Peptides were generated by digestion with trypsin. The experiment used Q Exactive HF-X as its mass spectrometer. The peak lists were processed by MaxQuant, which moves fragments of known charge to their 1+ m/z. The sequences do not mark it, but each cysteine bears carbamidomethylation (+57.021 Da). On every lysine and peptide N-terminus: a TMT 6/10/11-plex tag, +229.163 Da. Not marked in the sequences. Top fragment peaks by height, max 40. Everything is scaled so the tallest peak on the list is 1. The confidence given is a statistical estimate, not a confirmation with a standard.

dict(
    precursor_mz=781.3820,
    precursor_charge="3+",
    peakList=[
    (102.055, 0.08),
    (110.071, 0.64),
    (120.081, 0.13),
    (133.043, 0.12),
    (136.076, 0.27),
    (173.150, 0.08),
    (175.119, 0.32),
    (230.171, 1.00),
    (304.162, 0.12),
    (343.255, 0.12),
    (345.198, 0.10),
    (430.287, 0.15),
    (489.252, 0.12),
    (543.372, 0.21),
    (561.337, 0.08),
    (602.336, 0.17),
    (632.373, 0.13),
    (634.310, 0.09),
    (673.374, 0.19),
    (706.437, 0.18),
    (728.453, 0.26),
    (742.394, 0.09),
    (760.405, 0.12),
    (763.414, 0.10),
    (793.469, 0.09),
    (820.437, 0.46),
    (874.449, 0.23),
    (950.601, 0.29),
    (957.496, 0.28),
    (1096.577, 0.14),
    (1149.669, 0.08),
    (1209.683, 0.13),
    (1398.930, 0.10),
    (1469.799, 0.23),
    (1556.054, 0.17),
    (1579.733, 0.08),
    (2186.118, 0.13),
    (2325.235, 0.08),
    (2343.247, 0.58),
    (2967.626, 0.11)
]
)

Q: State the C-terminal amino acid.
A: R, arginine.

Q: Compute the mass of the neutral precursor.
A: In daltons, 2341.124, from (m/z − 1.00728) × 3.

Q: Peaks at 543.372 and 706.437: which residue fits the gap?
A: The two peaks differ by 163.065; this matches tyrosine (Y), residue mass 163.063.

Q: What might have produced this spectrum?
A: LSIYSTSDCEHGMASVISR
Est. probability: 99%

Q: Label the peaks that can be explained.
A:
102.055: imm(E)
110.071: imm(H)
133.043: imm(C(cam))
136.076: imm(Y)
175.119: y1
230.171: intact tag
343.255: b1
430.287: b2
543.372: b3
561.337: y5
632.373: y6
706.437: b4
763.414: y7
793.469: b5
820.437: y8
957.496: y9
1096.577: b8
1579.733: b12

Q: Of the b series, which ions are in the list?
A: b1, b2, b3, b4, b5, b8 and b12.

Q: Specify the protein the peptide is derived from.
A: Gamma-tubulin complex component 2 (TUBGCP2, Q9BSJ2), residues 840 to 858.

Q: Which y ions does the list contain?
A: y1, y5, y6, y7, y8 and y9.